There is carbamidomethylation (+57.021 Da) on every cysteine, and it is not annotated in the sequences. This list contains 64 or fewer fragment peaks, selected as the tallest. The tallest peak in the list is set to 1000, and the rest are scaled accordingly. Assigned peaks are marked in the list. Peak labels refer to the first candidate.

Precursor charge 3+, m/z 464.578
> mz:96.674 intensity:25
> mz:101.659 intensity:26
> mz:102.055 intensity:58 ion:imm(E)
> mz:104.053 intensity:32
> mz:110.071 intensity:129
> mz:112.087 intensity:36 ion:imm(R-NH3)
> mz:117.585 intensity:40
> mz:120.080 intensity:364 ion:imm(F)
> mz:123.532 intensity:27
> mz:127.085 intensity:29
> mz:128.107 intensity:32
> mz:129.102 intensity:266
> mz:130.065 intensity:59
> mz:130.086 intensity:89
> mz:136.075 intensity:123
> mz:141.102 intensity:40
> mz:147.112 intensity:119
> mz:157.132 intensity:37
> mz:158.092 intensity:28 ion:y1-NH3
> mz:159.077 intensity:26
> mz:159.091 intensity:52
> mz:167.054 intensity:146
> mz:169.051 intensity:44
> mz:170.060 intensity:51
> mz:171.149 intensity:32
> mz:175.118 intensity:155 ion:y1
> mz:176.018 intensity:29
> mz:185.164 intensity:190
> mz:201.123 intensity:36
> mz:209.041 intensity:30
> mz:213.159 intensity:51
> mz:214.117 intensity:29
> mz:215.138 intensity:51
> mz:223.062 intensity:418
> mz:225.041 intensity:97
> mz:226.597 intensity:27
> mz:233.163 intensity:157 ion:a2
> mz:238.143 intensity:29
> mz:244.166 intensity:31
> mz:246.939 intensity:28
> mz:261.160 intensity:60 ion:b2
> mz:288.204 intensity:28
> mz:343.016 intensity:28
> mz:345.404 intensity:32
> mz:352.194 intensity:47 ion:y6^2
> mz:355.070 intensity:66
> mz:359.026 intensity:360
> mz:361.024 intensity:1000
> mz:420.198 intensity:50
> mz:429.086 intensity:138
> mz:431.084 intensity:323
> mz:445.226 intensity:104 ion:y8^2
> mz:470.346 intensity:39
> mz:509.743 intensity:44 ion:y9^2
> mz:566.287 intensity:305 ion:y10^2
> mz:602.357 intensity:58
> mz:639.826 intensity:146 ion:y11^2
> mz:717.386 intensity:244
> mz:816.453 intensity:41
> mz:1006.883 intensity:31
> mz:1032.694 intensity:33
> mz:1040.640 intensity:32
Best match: LFLEGERAETAR
Match probability: 0.99
Modified residues: none
Elemental formula: C60H98N18O20
Calculated monoisotopic mass: 1390.7205 Da
Share of listed intensity explained: 23%
From protein: AmmeMemoRadiSam system protein B (NITMOv2_3296, A0A0K2GFQ7)
Location: 94-105
Observed mass: 1390.712 Da

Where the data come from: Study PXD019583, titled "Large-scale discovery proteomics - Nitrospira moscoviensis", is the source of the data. Sample organism: Nitrospira moscoviensis. Sample conditions: run type: fraction series; strain: M-1; genome: NZ_CP011801.1; material: cells; medium: NOB mineral salts medium with nitrite; setting: membrane bioreactor, steady state; extract: soluble protein fraction, high pH reversed-phase fractionated; fraction: high pH fraction 4. Peptides were produced with trypsin as the protease. Instrument used: Q Exactive.